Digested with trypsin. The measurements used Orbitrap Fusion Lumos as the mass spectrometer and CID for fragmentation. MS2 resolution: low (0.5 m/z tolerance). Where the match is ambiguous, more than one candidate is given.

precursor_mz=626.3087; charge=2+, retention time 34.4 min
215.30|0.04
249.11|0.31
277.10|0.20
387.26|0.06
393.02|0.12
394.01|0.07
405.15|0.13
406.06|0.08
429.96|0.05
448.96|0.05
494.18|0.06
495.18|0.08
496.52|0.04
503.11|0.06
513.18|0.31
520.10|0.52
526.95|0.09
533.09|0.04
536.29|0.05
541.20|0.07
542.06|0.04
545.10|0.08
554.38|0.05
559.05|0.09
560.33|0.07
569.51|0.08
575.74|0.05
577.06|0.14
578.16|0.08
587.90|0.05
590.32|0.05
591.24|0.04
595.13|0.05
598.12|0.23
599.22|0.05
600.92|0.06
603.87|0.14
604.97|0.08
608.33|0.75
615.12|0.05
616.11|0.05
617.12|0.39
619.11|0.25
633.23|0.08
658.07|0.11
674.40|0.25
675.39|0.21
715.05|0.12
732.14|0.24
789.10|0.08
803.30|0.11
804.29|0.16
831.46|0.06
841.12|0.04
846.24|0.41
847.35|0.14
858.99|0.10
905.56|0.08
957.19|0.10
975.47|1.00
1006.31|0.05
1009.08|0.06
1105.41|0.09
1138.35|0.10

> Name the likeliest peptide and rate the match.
{"LYENLVDEEK": "99%"}

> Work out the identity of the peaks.
249.11 [a2], 277.10 [b2], 405.15 [y3], 520.10 [y4 or b4], 569.51 [y9^2], 615.12 [b5-H2O], 616.11 [b5-NH3], 617.12 [precursor-H2O^2], 619.11 [y5], 633.23 [b5], 732.14 [y6 or b6], 846.24 [y7], 975.47 [y8], 1105.41 [b9], 1138.35 [y9]